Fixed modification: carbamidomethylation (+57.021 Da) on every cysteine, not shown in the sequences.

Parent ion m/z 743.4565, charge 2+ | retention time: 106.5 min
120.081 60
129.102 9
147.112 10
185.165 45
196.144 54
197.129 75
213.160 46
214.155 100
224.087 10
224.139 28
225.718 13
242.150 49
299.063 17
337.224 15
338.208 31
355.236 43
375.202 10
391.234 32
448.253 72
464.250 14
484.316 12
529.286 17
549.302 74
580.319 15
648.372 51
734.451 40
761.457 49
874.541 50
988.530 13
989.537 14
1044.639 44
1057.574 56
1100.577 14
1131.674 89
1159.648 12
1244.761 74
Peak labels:
120.081: immonium F
129.102: y1-H2O+
147.112: y1+
185.165: int. LV-CO
213.160: int. LV
214.155: a2+
224.139: b2-H2O+
242.150: b2+
337.224: b3-H2O+
338.208: b3-NH3+
355.236: b3+
391.234: y3+
448.253: y4+
549.302: y5+
648.372: y6+
734.451: prec-H2O++
761.457: y7+
874.541: y8+
1044.639: y10+
1131.674: y11+
1244.761: y12+
Best hit: QLLSGLLLVTGPFK
P(correct): 99%
Modified residues: none
Elemental formula: C71H120N16O18
Calculated mass: 1484.8967 Da
Intensity explained: 75%
Backbone bonds with an ion: 10 of 13
Species: Solanum lycopersicum

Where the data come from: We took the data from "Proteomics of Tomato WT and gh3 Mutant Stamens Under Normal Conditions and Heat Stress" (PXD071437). Material from Solanum lycopersicum was analysed. Sample conditions: strain: Micro-Tom; material: stamens from 10 mm floral buds. Proteins were digested with trypsin. Mass spectrometer: Q Exactive.